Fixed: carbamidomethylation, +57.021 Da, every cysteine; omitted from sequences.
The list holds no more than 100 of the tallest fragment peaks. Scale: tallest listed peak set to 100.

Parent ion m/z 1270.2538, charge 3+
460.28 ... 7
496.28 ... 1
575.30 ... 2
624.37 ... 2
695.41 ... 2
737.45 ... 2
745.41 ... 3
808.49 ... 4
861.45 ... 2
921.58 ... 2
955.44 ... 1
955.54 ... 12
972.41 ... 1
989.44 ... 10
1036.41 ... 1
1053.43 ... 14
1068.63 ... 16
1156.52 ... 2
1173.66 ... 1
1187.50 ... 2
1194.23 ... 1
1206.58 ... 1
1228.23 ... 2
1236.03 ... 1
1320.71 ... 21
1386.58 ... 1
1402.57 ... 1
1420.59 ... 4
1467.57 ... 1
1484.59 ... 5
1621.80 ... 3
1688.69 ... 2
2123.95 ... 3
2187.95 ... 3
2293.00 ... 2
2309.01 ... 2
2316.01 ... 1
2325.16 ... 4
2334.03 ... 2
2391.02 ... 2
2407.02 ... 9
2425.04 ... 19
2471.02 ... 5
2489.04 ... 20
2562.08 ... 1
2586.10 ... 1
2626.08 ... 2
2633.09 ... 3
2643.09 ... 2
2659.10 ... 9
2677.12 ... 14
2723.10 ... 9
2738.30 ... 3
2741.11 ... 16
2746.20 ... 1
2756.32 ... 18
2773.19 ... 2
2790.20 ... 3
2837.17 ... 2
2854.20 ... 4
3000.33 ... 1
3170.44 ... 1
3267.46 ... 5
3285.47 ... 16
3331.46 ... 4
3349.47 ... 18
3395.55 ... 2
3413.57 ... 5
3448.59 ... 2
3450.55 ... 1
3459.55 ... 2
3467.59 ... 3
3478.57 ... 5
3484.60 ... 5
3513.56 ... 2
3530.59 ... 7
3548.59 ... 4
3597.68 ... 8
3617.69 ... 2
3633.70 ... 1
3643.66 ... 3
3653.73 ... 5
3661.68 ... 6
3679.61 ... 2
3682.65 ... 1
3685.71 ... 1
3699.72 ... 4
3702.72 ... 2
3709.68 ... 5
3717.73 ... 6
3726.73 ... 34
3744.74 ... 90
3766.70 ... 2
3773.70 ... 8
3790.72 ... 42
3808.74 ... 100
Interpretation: GRCGGRM[+15.9949]FDCRDVAFTVGEGEDHDIPIGIDKALE
Est. probability: 0.90
Mods: oxidation on M7
Elemental formula: C159H250N48O55S3
Mass error: -0.2 ppm
Bond coverage: 13 of 33
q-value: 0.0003
Organism: Homo sapiens
Measured neutral mass: 3807.740 Da
Explained peaks:
  460.28 y(4)
  575.30 y(5)
  745.41 y(7)
  955.54 y(9)
  1068.63 y(10)
  1320.71 y(12)
  1621.80 y(15)
  2325.16 y(22)
  2756.32 y(25)
  1053.43 b(9)
  1484.59 b(12)
  2187.95 b(19)
  1187.50 b(21)++
  2489.04 b(22)
  2626.08 b(23)
  2741.11 b(24)
  2854.20 b(25)
  3349.47 b(30)
  3548.59 b(32)
  3661.68 b(33)
  2738.30 y(25)-H2O
  989.44 b(9)-CH4SO
  1036.41 b(9)-NH3
  1420.59 b(12)-CH4SO
  1467.57 b(12)-NH3
  2123.95 b(19)-CH4SO
  2425.04 b(22)-CH4SO
  2471.02 b(22)-H2O
  2677.12 b(24)-CH4SO
  2723.10 b(24)-H2O
  2790.20 b(25)-CH4SO
  2837.17 b(25)-NH3
  3000.33 b(27)-CH4SO
  3170.44 b(29)-CH4SO
  3285.47 b(30)-CH4SO
  3331.46 b(30)-H2O
  3413.57 b(31)-CH4SO
  3459.55 b(31)-H2O
  3484.60 b(32)-CH4SO
  3530.59 b(32)-H2O
  3597.68 b(33)-CH4SO
  3643.66 b(33)-H2O
  3633.70 a(33)
  3808.74 prec
  496.28 int. PIGID
  624.37 int. PIGIDK

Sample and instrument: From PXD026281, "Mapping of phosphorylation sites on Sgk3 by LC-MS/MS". Sample origin: Homo sapiens. The study maps phosphorylation sites on recombinant human Sgk3 kinase purified from two expression hosts, insect Sf9 cells and human HEK 293T cells, to check stimulation loop, turn motif and hydrophobic motif phosphorylation. Each purified protein was digested with GluC and analysed by LC-MS/MS. Sample conditions: strain: HEK 293T cells (expression host); material: purified recombinant Sgk3 protein; extract: GluC digest. enzyme=Glu-C. The data come from Q Exactive. Note that fragments of known charge are reported as if singly charged.